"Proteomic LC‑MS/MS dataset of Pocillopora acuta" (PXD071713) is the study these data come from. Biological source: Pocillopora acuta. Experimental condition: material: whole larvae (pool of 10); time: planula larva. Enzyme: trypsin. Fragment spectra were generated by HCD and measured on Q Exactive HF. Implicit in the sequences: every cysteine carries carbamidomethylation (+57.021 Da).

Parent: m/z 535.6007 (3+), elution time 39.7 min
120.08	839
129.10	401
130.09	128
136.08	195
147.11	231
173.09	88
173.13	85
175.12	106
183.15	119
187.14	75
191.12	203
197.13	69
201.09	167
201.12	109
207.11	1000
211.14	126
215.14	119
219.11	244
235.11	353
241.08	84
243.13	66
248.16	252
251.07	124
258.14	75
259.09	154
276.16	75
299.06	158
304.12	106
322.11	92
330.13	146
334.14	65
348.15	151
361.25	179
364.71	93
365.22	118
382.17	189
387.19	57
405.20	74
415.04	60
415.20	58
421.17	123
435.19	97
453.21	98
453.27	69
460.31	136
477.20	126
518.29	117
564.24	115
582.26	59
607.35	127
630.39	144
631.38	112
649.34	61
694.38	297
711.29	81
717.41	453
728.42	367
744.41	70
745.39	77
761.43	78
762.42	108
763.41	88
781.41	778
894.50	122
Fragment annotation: y1+ (147.11) | y2+ (248.16) | y3+ (361.25) | y4+ (460.31) | y5+ (607.35) | y6+ (694.38) | y7+ (781.41) | y8+ (894.50) | b2+ (235.11) | b3+ (382.17) | b4+ (453.21) | b5+ (582.26) | b6+ (711.29) | y1-H2O+ (129.10) | y1-NH3+ (130.09) | y7-CH4SO+ (717.41) | y7-H2O+ (763.41) | b5-H2O+ (564.24) | a2+ (207.11) | internal-AE-CO (173.09) | internal-IS-CO (173.13) | internal-LT-CO (187.14) | internal-FA-CO (191.12) | internal-LT-H2O (197.13) | internal-AE (201.09) | internal-IS (201.12) | internal-LT (215.14) | internal-FA (219.11) | internal-EE-H2O (241.08) | internal-EI (243.13) | internal-EE (259.09) | internal-SSM(+15.99) (322.11) | internal-AEE (330.13) | internal-SM(+15.99)V (334.14) | internal-FAE (348.15) | internal-SSM(+15.99)V (421.17) | internal-ISSM(+15.99) (435.19) | internal-FAEE (477.20) | Imm-F (120.08)
ID: SFFAEEISSM(+15.99)VLTK
Confidence: confident
Formula: C72H113N15O24S; Calculated monoisotopic mass: 1603.7804 Da; Precursor error: -0.1 ppm; Explained intensity: 75%; Bonds covered: 12 of 13; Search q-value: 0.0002